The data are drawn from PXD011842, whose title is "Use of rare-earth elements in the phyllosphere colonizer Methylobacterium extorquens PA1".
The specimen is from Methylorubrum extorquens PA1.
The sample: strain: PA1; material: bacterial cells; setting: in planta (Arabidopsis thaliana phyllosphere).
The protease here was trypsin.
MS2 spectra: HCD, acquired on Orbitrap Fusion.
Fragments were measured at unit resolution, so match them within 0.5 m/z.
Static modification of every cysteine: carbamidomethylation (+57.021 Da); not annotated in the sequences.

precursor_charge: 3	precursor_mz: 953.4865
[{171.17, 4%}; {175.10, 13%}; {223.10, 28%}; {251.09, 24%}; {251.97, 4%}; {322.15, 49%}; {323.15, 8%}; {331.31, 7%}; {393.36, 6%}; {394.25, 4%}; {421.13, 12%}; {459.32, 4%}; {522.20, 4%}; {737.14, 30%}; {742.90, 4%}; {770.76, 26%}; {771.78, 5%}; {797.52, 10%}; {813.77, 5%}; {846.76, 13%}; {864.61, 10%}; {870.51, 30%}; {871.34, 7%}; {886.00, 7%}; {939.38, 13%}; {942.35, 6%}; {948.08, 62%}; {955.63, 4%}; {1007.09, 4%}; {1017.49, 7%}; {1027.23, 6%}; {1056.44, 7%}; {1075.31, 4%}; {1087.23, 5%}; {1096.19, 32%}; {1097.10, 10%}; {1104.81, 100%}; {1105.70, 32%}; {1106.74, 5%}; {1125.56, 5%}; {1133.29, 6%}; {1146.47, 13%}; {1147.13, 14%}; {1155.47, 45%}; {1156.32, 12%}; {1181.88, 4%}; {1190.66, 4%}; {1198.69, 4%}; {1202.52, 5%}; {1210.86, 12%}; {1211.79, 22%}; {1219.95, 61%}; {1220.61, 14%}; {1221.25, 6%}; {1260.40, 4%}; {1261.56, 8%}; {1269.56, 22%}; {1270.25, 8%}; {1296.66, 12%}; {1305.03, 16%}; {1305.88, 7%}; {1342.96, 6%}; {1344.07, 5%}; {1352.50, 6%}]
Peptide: SYAVETPVNEQVNLREENVQVERR
Match confidence: fairly confident
Alternative assignments: none close
Molecular formula: C120H196N38O43
Monoisotopic mass: 2857.4318 Da
Mass error: +2.0 ppm
Explained intensity: 56%
Backbone bonds with an ion: 7 of 23
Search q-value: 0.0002
Order taken from the database: S1-Y2, P7-E22
Marked peaks:
y1	175.10
a2	223.10
b2	251.09
b3	322.15
y2	331.31
b4	421.13
a5	522.20
y18+++	737.14
y19+++	770.76
y21+++	846.76
y22+++	870.51
y18++	1104.81
y19-H2O++ or y19-NH3++	1146.47
y19++	1155.47
y20-H2O++	1210.86
y20++	1219.95
y21++	1269.56
y10-H2O	1296.66
y22++	1305.03
b23++	1342.96